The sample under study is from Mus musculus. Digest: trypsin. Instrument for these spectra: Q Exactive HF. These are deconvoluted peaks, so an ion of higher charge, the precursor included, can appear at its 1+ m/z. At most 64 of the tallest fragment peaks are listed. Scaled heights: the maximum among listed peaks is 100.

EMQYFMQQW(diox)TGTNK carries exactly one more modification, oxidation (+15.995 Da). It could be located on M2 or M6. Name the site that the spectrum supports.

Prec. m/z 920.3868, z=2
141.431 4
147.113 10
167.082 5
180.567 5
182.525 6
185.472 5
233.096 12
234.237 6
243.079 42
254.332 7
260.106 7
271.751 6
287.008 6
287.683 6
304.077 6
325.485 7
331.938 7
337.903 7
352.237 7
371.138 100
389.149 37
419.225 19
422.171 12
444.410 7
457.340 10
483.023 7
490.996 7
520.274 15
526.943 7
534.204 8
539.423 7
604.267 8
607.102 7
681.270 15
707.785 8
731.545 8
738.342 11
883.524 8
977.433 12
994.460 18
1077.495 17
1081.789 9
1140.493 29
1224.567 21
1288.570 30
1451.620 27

There is a fit between b3 at 389.149, y10 at 1288.570 and y11 at 1451.620 and M6, and none between b3 at 389.149, y10 at 1288.570 and y11 at 1451.620 and M2. The site of modification is M6; the peptide is EMQYFM(ox)QQW(diox)TGTNK.

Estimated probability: 90%
Fragment ions:
ion	m/z
y1	147.113
a2	233.096
b2-H2O	243.079
MQ internal	260.106
b3-H2O	371.138
b3	389.149
y4	419.225
y5	520.274
b4-H2O	534.204
b5-H2O	681.270
y6	738.342
y8-NH3	977.433
y8	994.460
y9-CH4SO	1077.495
y10-CH4SO	1224.567
y10	1288.570
y11	1451.620